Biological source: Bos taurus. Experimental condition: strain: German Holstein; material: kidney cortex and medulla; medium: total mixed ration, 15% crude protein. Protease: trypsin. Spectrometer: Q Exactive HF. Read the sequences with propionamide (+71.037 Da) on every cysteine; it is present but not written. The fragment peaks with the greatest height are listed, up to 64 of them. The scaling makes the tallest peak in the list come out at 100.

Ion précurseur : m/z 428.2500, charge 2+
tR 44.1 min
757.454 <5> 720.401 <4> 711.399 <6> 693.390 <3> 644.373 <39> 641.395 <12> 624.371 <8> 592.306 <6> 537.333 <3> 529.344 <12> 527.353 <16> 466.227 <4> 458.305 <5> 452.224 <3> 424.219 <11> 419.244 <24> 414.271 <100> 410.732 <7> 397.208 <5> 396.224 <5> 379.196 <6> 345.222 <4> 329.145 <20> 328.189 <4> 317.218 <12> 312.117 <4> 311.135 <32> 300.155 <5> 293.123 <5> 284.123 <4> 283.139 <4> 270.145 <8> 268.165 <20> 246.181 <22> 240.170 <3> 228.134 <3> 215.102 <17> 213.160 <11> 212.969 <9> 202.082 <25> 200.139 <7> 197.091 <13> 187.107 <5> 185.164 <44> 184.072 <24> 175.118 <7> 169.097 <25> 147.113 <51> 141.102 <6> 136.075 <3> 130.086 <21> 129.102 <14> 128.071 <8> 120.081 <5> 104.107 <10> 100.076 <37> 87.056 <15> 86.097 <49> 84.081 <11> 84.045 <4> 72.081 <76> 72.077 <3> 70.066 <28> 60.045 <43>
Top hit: (+27.99)-VSNIPAVK
How sure: 65%
Alternatives: (+27.99)-VSNLPAVK (20%)
Mass alone cannot separate the I and L versions.
Measured neutral mass: 854.485 Da
Explained peaks (first sequence):
147.11 y1
246.18 y2
317.22 y3
414.27 y4
527.35 y5
641.40 y6
128.07 b1
215.10 b2
329.15 b3
129.10 y1-H2O
130.09 y1-NH3
624.37 y6-NH3
711.40 y7-NH3
197.09 b2-H2O
311.14 b3-H2O
312.12 b3-NH3
424.22 b4-H2O
592.31 b6-H2O
100.08 a1
187.11 a2
419.24 precursor-H2O++
141.10 int. PA-CO
169.10 int. PA
184.07 int. SN-H2O
200.14 int. NI-CO
202.08 int. SN
228.13 int. NI
268.17 int. PAV
396.22 int. NIPA
60.05 Imm-S
70.07 Imm-P
72.08 Imm-V
84.08 Imm-K-NH3
86.10 Imm-L/I
87.06 Imm-N